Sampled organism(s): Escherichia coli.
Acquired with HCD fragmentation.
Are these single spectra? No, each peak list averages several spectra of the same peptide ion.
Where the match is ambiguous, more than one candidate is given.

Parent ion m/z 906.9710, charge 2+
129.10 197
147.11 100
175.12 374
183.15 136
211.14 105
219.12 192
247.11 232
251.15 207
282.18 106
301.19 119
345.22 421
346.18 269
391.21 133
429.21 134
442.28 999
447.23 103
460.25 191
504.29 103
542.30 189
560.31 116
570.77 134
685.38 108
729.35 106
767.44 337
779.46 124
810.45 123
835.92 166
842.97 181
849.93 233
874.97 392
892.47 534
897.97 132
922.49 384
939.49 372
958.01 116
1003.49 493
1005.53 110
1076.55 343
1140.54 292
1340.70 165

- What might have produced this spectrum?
  MV[Oxidation]VTLIHPIAMD[Oxidation]DGLR (99%)

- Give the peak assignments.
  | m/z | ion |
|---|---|
| 175.12 | y1 +R |
| 345.22 | y3 +GL |
| 460.25 | y4 +D |
| 1003.49 | y9 |
| 1140.54 | y10 +H |
| 570.77 | y10^2 |
| 247.11 | b2 +MV[Oxidation] |
| 346.18 | b3 +V |
| 447.23 | b4 +T |
| 560.31 | b5 +L |
| 810.45 | b7 +IH |
| 429.21 | b4-H2O |
| 542.30 | b5-H2O |
| 219.12 | a2 |
| 897.97 | p-H2O^2 |
| 282.18 | int(PIA) |

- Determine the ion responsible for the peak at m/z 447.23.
  You are looking at b4 at m/z 447.23, which corresponds to the first 4 residues (MVVT), charge 1+.

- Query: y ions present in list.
  y1, y3, y4, y9 and y10.